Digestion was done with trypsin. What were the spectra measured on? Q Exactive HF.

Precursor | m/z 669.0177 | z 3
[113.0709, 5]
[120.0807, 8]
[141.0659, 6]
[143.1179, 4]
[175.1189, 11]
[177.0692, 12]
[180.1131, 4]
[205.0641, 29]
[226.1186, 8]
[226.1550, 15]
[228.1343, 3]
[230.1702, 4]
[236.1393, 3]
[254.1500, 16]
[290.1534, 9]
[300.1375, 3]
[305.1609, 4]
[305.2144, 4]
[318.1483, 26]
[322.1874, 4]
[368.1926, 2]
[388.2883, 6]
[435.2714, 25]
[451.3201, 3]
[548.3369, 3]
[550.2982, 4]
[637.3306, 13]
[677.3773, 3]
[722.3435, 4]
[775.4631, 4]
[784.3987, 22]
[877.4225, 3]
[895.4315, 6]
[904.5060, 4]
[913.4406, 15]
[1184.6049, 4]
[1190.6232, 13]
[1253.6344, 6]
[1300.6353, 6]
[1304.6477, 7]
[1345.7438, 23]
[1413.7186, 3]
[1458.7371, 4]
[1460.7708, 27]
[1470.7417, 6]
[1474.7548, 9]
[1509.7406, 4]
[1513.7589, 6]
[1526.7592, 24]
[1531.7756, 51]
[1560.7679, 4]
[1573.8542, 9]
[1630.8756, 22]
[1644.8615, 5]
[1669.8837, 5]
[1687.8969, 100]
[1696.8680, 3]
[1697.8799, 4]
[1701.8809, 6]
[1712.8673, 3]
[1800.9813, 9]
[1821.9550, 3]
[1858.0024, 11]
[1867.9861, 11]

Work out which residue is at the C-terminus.
Arginine [R].

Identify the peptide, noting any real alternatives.
M[Oxidation]GIGGLDK[TMTpro]EFSDIFR
Confidence: secure

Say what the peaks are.
175.1189 = y1+, 322.1874 = y2+, 435.2714 = y3+, 550.2982 = y4+, 637.3306 = y5+, 784.3987 = y6+, 913.4406 = y7+, 1345.7438 = y8+, 1460.7708 = y9+, 1573.8542 = y10+, 1630.8756 = y11+, 1687.8969 = y12+, 1800.9813 = y13+, 1858.0024 = y14+, 205.0641 = b2+, 318.1483 = b3+, 305.1609 = y2-NH3+, 895.4315 = y7-H2O+, 1669.8837 = y12-H2O+, 141.0659 = b2-CH4SO+, 254.1500 = b3-CH4SO+, 300.1375 = b3-H2O+, 368.1926 = b5-CH4SO+, 177.0692 = a2+, 290.1534 = a3+, 228.1343 = int. GIG, 548.3369 = int. DK[TMTpro], 677.3773 = int. DK[TMTpro]E, 120.0807 = immonium F, 305.2144 = tag ion